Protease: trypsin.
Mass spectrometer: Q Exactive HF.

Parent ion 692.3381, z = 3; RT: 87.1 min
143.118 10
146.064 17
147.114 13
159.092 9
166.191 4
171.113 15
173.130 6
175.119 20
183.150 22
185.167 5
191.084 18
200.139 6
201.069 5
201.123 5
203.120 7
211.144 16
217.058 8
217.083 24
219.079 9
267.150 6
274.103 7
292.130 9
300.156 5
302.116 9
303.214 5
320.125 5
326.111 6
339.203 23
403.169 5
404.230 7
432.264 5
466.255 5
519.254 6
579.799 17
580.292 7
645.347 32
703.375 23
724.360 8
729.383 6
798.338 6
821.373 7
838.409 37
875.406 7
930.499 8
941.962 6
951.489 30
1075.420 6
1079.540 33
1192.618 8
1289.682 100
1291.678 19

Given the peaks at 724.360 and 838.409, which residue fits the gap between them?
The gap amounts to 114.049; the matching residue is asparagine (N) at residue mass 114.043.

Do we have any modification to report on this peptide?
None.

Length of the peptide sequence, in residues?
Residue count: 17.

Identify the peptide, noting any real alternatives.
  MSTGDFFPLQINYEEKR - 0.99

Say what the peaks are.
175.119 y1+
183.150 int PL-CO
191.084 a2+
201.069 b2-H2O+
211.144 int PL
219.079 b2+
274.103 int TGD
292.130 a3+
302.116 b3-H2O+
303.214 y2+
320.125 b3+
339.203 int PLQ
432.264 y3+
519.254 int QINY
645.347 y10++
724.360 y5+
821.373 y6-NH3+
838.409 y6+
951.489 y7+
1079.540 y8+
1192.618 y9+
1289.682 y10+

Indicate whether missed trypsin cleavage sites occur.
1, located after K16.

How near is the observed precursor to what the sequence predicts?
The calculated m/z comes out at 692.3349, for an error of +4.6 ppm.